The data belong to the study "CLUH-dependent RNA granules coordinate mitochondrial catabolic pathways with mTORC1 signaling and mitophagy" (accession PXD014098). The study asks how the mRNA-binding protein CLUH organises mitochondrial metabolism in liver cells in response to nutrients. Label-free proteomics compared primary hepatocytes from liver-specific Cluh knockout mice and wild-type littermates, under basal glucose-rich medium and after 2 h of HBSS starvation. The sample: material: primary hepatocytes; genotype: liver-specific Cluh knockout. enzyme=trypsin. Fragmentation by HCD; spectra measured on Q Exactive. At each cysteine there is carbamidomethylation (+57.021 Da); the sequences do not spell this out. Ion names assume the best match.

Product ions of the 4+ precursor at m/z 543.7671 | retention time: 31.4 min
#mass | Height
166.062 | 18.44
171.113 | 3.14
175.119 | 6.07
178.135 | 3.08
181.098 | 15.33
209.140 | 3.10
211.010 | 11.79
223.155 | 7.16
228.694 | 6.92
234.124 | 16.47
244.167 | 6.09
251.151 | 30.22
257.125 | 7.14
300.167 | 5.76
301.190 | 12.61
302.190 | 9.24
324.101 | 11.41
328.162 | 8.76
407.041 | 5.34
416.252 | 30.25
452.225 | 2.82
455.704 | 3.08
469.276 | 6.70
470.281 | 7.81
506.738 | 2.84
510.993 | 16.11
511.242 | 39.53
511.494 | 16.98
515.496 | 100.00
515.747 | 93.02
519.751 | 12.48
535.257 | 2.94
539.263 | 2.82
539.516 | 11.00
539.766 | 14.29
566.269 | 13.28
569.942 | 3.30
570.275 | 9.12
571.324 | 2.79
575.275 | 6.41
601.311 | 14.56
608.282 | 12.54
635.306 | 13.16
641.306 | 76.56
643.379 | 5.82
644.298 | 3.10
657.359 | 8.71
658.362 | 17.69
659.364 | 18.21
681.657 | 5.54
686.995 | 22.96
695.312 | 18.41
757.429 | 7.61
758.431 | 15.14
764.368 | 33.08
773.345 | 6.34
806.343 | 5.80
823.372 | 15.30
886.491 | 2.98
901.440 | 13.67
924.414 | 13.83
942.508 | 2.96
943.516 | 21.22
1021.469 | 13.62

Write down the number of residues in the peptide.
The peptide is 18 residues long.

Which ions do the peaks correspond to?
175.12,y(1) +R
452.23,y(3) +NY
566.27,y(4) +N
695.31,y(5) +E
823.37,y(6) +Q
924.41,y(7) +T
1021.47,y(8) +P
511.24,y(8)++
569.94,y(14)+++
608.28,y(15)+++ +D
641.31,y(16)+++ +V
687.00,y(17)+++ +H
515.50,y(17)++++
251.15,b(2) +IH
806.34,y(6)-NH3
223.16,a(2)
539.26,p-H2O++++
539.52,p-NH3++++
515.75,y(17)++++ iso1
539.77,p-NH3++++ iso1

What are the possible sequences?
IHVDRGSEEKPTQENNYR [secure]
Looks chimeric with: AAGGAVSTPAPGK [z=2] - b(4) 257.13, y(3) 301.19, b(5) 328.16, y(5) 469.28, y(7) 657.36